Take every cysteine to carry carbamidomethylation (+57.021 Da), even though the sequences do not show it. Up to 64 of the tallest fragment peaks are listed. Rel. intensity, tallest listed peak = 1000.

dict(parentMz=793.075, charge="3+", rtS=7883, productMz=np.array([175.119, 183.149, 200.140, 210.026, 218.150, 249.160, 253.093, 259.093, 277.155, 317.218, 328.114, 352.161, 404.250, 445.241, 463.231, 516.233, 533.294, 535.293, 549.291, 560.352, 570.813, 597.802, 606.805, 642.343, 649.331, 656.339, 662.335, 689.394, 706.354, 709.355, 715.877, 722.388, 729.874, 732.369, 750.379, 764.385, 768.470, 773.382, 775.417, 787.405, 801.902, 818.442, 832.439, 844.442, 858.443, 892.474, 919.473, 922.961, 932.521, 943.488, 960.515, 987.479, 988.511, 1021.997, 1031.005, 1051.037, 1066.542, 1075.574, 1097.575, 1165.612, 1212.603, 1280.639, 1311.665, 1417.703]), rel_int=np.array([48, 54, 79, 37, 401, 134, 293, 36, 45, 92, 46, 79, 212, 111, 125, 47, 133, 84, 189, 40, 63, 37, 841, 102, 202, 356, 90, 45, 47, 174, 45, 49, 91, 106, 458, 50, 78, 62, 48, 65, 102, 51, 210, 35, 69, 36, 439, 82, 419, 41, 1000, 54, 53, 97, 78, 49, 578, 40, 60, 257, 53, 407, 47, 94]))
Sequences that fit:
1. RLYSETPLHDVFSGLEESVAK, confident
Modified residues: none
Monoisotopic mass: 2376.1961 Da
Matched intensity: 88%
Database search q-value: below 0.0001
Taxon: Leishmania tarentolae
Precursor neutral mass: 2376.203 Da
Fragment matches: 200.140 y2-H2O | 218.150 y2 | 249.160 internal-LY-CO | 253.093 internal-HD | 259.093 internal-EE | 277.155 internal-LY | 317.218 y3 | 352.161 internal-HDV | 404.250 y4 | 463.231 internal-PLHD | 533.294 y5 | 549.291 b9++ | 597.802 b10-H2O++ | 606.805 b10++ | 649.331 b5 | 656.339 b11++ | 662.335 y6 | 709.355 y13++ | 722.388 a6 | 729.874 b12++ | 732.369 b6-H2O | 750.379 b6 | 764.385 b13-H2O++ | 773.382 b13++ | 775.417 y7 | 787.405 parent-NH3+++ | 801.902 b14++ | 832.439 y8 | 858.443 b15++ | 919.473 y9 | 922.961 b16++ | 932.521 a8 | 943.488 b8-NH3 | 960.515 b8 | 987.479 b17++ | 1021.997 b18-H2O++ | 1031.005 b18++ | 1066.542 y10 | 1097.575 b9 | 1165.612 y11 | 1212.603 b10 | 1280.639 y12 | 1311.665 b11 | 1417.703 y13

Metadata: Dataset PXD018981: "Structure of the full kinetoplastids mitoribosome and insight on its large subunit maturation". Species listed for the study: Leishmania tarentolae and Trypanosoma cruzi cruzi. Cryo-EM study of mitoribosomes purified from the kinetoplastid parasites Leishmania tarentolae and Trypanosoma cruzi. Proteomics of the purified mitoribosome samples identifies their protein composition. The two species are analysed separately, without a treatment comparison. Enzyme used for proteolysis: trypsin. Acquisition: HCD on Q Exactive.